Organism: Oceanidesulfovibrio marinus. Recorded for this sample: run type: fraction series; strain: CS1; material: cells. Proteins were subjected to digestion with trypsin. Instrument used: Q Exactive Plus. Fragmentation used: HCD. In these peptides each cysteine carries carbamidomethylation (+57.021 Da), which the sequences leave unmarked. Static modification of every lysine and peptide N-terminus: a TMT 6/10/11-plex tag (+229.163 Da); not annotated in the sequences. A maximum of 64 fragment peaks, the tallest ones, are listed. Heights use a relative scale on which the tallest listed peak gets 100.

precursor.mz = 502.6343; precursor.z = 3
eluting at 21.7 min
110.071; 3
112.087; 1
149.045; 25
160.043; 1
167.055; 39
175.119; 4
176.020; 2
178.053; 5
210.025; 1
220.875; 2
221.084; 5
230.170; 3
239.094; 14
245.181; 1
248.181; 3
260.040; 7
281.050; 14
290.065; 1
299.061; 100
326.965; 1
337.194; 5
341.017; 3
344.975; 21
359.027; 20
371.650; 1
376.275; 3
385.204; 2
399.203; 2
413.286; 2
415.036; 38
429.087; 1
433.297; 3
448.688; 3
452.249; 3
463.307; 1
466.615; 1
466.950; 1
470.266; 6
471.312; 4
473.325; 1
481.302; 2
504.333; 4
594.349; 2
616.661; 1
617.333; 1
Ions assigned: 376.275 y1 +K | 433.297 y2 +G | 504.333 y3 +A | 337.194 b4²⁺ | 452.249 b6²⁺ +VM | 112.087 imm. R-NH3 | 230.170 whole tag
Interpretation: RATDVMVAGK, very likely, 90%
Modified residues: only the fixed ones | Theoretical neutral mass: 1504.8801 Da | Error: +0.6 ppm | Protein: Adenosylhomocysteinase (ahcY, A0A6P1ZNC1) | Location: 251-260 | Protein's organism: Oceanidesulfovibrio marinus | Order taken from the database: R1-D4, V5-M6